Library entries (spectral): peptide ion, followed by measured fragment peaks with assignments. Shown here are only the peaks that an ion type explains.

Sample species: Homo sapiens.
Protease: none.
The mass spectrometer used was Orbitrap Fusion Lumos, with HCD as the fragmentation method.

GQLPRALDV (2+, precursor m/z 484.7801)
118.086 6 y1
169.061 25 b2-NH3
186.087 61 b2
228.145 3 internal-RA
233.113 8 y2
242.150 17 internal-QL
299.171 6 b3
553.309 15 internal-PRALD
573.335 2 y5
623.361 3 b6
652.376 2 y6-H2O
653.364 2 y6-NH3
670.388 100 y6
708.453 6 a7
719.420 2 b7-NH3
736.447 8 b7
783.472 47 y7
834.449 5 b8-NH3
851.473 17 b8
ID confidence: 0.99

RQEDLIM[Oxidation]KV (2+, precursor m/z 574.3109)
229.154 3 y2-NH3
246.181 30 y2
261.127 3 internal-IM[Oxidation]
276.138 27 internal-M[Oxidation]K
329.218 6 y3-CH4SO
378.206 3 b6²⁺
393.216 19 y3
414.210 3 b3
451.724 2 b7²⁺
515.775 2 b8²⁺
529.237 28 b4
542.311 94 p-CH4SO²⁺
565.305 12 p-H2O²⁺
565.803 12 p-NH3²⁺
619.386 6 y5
642.321 41 b5
727.411 20 a6
738.378 3 b6-NH3
755.405 100 b6
838.442 35 b7-CH4SO
902.440 68 b7
ID confidence: 0.99

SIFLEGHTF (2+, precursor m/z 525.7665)
120.081 53 imm. F
166.086 24 y1
173.128 100 a2
195.087 4 internal-GH
201.123 30 b2
233.165 20 internal-IF-CO
243.134 5 internal-LE
261.159 6 internal-IF
324.130 4 internal-EGH
348.191 8 b3
386.182 4 y3-H2O
404.193 8 y3
425.176 5 internal-EGHT
443.206 5 y4-H2O
461.213 10 y4
572.247 13 y5-H2O
590.256 26 y5
685.331 19 y6-H2O
703.341 21 y6
832.398 19 y7-H2O
850.411 52 y7
ID confidence: 0.99